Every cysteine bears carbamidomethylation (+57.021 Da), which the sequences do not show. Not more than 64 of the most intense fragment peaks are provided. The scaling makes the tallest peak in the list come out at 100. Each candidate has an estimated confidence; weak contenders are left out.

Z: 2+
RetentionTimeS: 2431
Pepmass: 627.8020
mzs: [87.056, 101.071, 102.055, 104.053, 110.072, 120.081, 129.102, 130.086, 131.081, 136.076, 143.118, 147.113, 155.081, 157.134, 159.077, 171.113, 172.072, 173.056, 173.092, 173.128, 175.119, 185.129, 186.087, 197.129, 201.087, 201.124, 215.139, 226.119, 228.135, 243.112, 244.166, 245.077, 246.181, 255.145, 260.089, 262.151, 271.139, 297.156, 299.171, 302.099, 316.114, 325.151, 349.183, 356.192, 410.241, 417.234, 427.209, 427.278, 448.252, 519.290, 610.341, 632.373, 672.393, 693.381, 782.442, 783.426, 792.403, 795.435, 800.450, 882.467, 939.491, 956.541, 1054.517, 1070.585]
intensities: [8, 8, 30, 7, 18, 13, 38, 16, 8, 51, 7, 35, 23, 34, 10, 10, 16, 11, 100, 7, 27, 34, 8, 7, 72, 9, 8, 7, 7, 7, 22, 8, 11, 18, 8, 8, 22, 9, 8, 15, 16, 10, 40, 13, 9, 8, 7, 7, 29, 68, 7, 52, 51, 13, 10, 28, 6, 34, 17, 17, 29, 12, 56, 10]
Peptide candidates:
  AEDGSYLAVSSR (99%)
Modified residues: none
Intensity explained: 52%
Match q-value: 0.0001
Protein: Photosystem II stability/assembly factor HCF136 (HCF, D7FML1)
Neutral mass: 1253.589 Da
Identified fragments:
mz,ion
102.06,E immonium
136.08,Y immonium
143.12,internal-AV-CO
171.11,internal-AV
173.06,internal-DG
173.09,a2
175.12,y1
201.09,b2
245.08,internal-ED
260.09,internal-DGS
262.15,y2
302.10,internal-EDG
316.11,b3
349.18,y3
448.25,y4
519.29,y5
632.37,y6
795.44,y7
882.47,y8
939.49,y9
1054.52,y10
Likely co-fragmented peptide: LANGVQPTEVVK/2 at m/z 627.85, with y1 147.11, b2 185.13, y2 246.18, b3 299.17, b4 356.19, y6 672.39, y7 800.45, y9 956.54, y10 1070.59

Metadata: Species sampled: Ectocarpus siliculosus. The sample: strain: Ec32; material: histones from isolated nuclei; extract: acid-extracted histones, SDS-PAGE gel band, protease digest. Proteolysis: trypsin. Instrument: Q Exactive HF-X (fragmentation by HCD).